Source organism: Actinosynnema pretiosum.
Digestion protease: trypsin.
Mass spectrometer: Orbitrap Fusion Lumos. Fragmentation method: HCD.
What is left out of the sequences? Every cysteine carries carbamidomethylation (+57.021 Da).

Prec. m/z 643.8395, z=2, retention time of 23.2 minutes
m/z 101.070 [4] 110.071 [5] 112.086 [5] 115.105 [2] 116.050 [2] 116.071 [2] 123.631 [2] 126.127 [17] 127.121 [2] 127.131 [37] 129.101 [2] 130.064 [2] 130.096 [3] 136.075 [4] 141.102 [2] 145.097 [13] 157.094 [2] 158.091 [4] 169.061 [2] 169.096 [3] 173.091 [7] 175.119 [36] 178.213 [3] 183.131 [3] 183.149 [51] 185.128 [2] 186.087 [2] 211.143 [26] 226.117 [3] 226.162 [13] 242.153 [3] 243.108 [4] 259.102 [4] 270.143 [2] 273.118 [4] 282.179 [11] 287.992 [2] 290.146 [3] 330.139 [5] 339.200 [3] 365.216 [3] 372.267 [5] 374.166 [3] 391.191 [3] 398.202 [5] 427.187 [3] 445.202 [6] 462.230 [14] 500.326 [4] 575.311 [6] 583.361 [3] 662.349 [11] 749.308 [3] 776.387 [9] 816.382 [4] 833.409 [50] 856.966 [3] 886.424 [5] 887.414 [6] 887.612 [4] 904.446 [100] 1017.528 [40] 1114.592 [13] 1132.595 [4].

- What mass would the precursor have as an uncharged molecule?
  That works out to 1285.664 Da: (m/z − 1.00728) × 2.

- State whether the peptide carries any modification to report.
  Modifications to report: none.

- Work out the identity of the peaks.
  904.446  y9
183.149  internal PL-28
833.409  y8
1017.528  y10
175.119  y1
211.143  internal PL
462.230  y4
1114.592  y11
145.097  a2
662.349  y6
282.179  internal APL
776.387  y7
173.091  b2
575.311  y5
887.414  y9-17
445.202  y4-17
886.424  y9-18
330.139  internal AGNS
112.086  imm R-17
158.091  y1-17
243.108  internal AGN
816.382  y8-17
273.118  y2-17
259.102  internal GNS
169.096  internal AP
290.146  y2
339.200  internal PLAG
242.153  a3
374.166  y3-17
365.216  b4-18
391.191  y3
185.128  internal LA
141.102  internal AP-28
270.143  b3

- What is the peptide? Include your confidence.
  TAPLAGNSIATDR (high)

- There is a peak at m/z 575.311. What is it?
  The m/z 575.311 peak is y5, meaning the last 5 residues (IATDR), charge 1+.

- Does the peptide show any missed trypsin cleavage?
  Zero.